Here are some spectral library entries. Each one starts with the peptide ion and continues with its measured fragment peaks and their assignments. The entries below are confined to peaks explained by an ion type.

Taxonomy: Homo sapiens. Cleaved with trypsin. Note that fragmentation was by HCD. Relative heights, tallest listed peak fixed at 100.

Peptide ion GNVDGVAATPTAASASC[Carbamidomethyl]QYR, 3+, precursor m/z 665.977
131.082 12 internal AS-CO
136.076 23 immonium Y
155.045 17 b2-NH3+
159.077 10 internal AS
171.113 29 internal VA
172.072 100 b2+
173.091 16 internal AT
175.119 28 y1+
181.097 30 internal TP-H2O
199.108 23 internal TP
226.119 36 internal AAT-H2O
228.134 11 internal GVA
243.146 11 a3+
244.129 14 internal AAT
252.135 20 internal ATP-H2O
254.114 9 b3-NH3+
270.146 11 internal ATP
271.142 18 b3+
338.181 11 y2+
341.185 16 internal AATP
466.242 12 y3+
525.234 11 b6-NH3+
542.256 11 b6+
597.274 10 y11-H2O++
626.273 19 y4+
713.304 58 y5+
784.343 37 y6+
871.372 72 y7+
942.411 42 y8+
1013.453 28 y9+
1114.496 15 y10+
1193.534 12 y11-H2O+
1211.551 32 y11+
Assignment confidence: 0.99

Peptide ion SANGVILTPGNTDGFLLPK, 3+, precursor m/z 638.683
120.081 58 immonium F
129.103 34 y1-H2O+
131.082 31 a2+
147.113 21 y1+
155.081 17 internal PG
159.076 17 b2+
172.072 15 internal NG
199.181 12 internal IL-CO
215.138 12 internal LT
226.155 18 y2-H2O+
227.177 14 internal IL
244.166 100 y2+
269.126 15 internal PGN
271.140 23 internal NGV
330.140 16 b4+
357.251 11 y3+
370.174 10 internal TPGN
401.217 10 a5+
411.197 15 b5-H2O+
412.183 15 b5-NH3+
429.209 16 b5+
579.811 17 y11++
674.426 14 y6+
789.448 12 y7+
1061.557 11 y10+
1158.604 11 y11+
Assignment confidence: 0.99

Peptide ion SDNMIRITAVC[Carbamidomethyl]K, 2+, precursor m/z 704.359
129.102 30 y1-H2O+
130.086 21 y1-NH3+
133.043 25 immonium C(cam)
147.113 35 y1+
203.066 7 b2+
289.133 14 y2-H2O+
290.117 9 y2-NH3+
307.144 100 y2+
317.109 11 b3+
406.213 15 y3+
448.150 4 b4+
477.249 4 y4+
492.749 7 b9-H2O++
578.297 4 y5+
603.329 24 y10++
695.848 7 p-NH3++
717.335 9 b6+
847.481 10 y7+
931.459 12 b8+
960.565 7 y8+
974.512 14 a9+
1002.504 55 b9+
1073.579 53 a10+
1101.573 93 b10+
1205.642 3 y10+
1233.604 12 a11+
1261.607 16 b11+
Assignment confidence: 0.99